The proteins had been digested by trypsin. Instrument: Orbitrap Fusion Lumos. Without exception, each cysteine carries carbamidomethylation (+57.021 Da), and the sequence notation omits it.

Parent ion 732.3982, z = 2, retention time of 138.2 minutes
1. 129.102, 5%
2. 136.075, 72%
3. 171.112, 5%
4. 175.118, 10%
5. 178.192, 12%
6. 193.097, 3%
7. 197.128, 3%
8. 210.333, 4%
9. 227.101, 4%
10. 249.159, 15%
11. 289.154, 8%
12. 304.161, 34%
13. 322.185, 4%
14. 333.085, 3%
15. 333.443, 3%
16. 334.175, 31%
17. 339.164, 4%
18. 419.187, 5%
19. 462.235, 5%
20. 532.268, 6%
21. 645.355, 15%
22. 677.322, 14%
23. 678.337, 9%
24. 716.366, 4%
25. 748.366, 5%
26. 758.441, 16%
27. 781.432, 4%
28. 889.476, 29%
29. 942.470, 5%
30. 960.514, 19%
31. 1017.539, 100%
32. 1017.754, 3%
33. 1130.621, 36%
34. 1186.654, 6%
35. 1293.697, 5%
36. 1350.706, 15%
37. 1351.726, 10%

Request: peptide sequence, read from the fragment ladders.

Since the precursor at m/z 732.3982 has charge 2+, its neutral mass is 1462.782 Da.

Reading from the C-terminal end, the y series starts at water plus a proton (19.018):
y1 175.118: +156.100 = R
y2 304.161: +129.043 = E
y3 419.187: +115.026 = D
y4 532.268: +113.081 = L/I
y5 645.355: +113.087 = L/I
y6 758.441: +113.086 = L/I
y7 889.476: +131.035 = M
y8 960.514: +71.038 = A
y9 1017.539: +57.025 = G
y10 1130.621: +113.082 = L/I
y12 1350.706: +220.085 = tentatively G + Y, order unknown
Difference between MH+ and the last y ion: 113.08 = L/I

b-ion series, N-terminus onward, starting at 1.007 (a proton):
b2 171.112: +170.105 = tentatively A + V, or G + L/I, order unknown
b3 334.175: +163.063 = Y

The complement of y 1350.706 lies 57.02 from b 171.112: G

The match is IGYLGAMLLLDER (calculated mass 1462.785 Da). The masses do not tell L from I, so that choice is not read from the ladders.

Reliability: 99%
Annotated peaks: {"175.118": "y1", "304.161": "y2", "419.187": "y3", "532.268": "y4", "645.355": "y5", "758.441": "y6", "889.476": "y7", "960.514": "y8", "1017.539": "y9", "1130.621": "y10", "1350.706": "y12", "171.112": "b2", "334.175": "b3", "136.075": "imm(Y)"}